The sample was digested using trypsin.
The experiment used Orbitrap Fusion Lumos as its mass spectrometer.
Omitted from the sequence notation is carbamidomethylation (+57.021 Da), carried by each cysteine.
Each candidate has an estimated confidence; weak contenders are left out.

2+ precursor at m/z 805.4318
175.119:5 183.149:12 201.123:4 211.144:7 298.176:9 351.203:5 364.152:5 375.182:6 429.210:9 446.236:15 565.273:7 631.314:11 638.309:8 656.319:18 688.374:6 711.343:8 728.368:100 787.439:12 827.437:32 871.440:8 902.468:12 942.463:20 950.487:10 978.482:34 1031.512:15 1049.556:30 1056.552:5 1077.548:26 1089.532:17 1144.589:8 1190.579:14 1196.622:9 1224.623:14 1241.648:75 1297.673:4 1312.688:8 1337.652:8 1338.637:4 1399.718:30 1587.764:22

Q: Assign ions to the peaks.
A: 175.119 y1; 183.149 a2; 211.144 b2; 298.176 b3; 351.203 b4-H2O; 688.374 y6; 787.439 y7; 902.468 y8; 1031.512 y9; 1144.589 y10; 1224.623 y11-NH3; 1241.648 y11; 1312.688 y12; 1399.718 y13

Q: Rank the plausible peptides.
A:
  PLSAPLEDVANSIQR [0.99]

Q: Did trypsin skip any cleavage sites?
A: Zero missed sites.

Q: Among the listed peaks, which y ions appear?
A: y1, y6, y7, y8, y9, y10, y11, y12 and y13.

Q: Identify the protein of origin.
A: Isocitrate dehydrogenase [NAD] subunit, mitochondrial (g.29266, A0A1B6FXP9, Cuerna arida), residues 88 to 102.